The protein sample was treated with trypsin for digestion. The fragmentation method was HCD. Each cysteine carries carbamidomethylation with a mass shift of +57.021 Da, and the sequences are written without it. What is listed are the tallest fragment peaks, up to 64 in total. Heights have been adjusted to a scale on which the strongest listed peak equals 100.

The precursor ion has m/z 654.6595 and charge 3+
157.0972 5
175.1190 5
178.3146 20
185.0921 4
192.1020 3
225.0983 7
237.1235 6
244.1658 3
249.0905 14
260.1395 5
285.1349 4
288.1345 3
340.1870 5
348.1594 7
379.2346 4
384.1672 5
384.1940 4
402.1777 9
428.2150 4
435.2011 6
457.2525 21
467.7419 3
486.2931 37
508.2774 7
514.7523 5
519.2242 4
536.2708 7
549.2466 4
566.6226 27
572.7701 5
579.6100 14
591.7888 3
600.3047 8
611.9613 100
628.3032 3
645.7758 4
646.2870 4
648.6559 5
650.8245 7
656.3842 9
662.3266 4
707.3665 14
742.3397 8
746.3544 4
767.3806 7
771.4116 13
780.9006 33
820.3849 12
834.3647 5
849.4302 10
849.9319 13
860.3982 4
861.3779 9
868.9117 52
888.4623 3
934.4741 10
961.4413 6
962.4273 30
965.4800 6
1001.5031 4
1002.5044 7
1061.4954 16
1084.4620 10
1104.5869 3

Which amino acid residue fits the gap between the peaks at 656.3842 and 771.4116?
The residue matching the gap of 115.0274 is aspartate (D), residue mass 115.0269.

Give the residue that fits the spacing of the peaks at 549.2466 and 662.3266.
The match is leucine or isoleucine (L/I): gap 113.0800, residue mass 113.0841.

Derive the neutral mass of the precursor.
Take the m/z, subtract 1.00728, multiply what remains by 3, and you get 1960.957 Da.

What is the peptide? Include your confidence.
YTHFLTQHYDAKPQGR [99%]

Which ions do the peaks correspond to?
ion	m/z
y13++	780.9006
y14+++	566.6226
y4	457.2525
y12++	707.3665
y14++ isotope	849.9319
y7	771.4116
y14++	849.4302
y8	934.4741
y6	656.3842
b3	402.1777
y10++	600.3047
y9++	536.2708
y11++	650.8245
a2	237.1235
b8++	514.7523
b3-H2O	384.1672
p-H2O+++	648.6559
y1	175.1190
b5	662.3266
b4	549.2466
y10-NH3++	591.7888
y8++	467.7419